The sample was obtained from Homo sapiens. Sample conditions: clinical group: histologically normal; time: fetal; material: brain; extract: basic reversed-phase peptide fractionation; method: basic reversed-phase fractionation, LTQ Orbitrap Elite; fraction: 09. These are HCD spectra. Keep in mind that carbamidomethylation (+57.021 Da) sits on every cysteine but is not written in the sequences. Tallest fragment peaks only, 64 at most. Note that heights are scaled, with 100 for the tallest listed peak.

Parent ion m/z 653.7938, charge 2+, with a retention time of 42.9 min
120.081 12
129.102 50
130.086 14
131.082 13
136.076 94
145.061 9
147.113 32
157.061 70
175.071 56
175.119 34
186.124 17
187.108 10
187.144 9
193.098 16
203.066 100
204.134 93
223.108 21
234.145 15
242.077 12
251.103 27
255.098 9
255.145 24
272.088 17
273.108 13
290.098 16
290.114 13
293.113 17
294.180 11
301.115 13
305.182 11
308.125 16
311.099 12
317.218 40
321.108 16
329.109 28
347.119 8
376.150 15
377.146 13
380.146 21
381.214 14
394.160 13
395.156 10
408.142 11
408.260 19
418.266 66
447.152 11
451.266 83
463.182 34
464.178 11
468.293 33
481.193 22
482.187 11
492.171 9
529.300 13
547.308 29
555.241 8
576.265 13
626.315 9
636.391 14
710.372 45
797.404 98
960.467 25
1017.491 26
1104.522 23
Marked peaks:
- b2, 203.07
- y7, 797.40
- imm(Y), 136.08
- y2, 204.13
- y4, 418.27
- a2, 175.07
- y1-H2O, 129.10
- y6, 710.37
- y3, 317.22
- y1, 147.11
- y5, 547.31
- b4-H2O, 329.11
- int(YS), 251.10
- y9, 1017.49
- y8, 960.47
- y10, 1104.52
- int(SYET), 481.19
- int(YS-CO), 223.11
- int(SYE), 380.15
- int(YE), 293.11
- y2-H2O, 186.12
- b3-H2O, 272.09
- int(SGY), 308.13
- b3, 290.10
- int(YET-H2O), 376.15
- y1-NH3, 130.09
- int(YET), 394.16
- y5-H2O, 529.30
- int(SGY-H2O), 290.11
- y2-NH3, 187.11
- int(SGYS), 395.16
- b5-H2O, 492.17
- int(SG), 145.06
- b4, 347.12
Best candidate: SDSGYSYETIGK
ID confidence: 99%
Other candidates: none
Modifications: none; Chemical formula: C56H83N13O23; Calculated monoisotopic mass: 1305.5725 Da; Precursor mass error: +0.4 ppm; Matched intensity: 66%; From protein: Microtubule-associated protein 1B (MAP1B, P46821); Protein positions: 1917-1928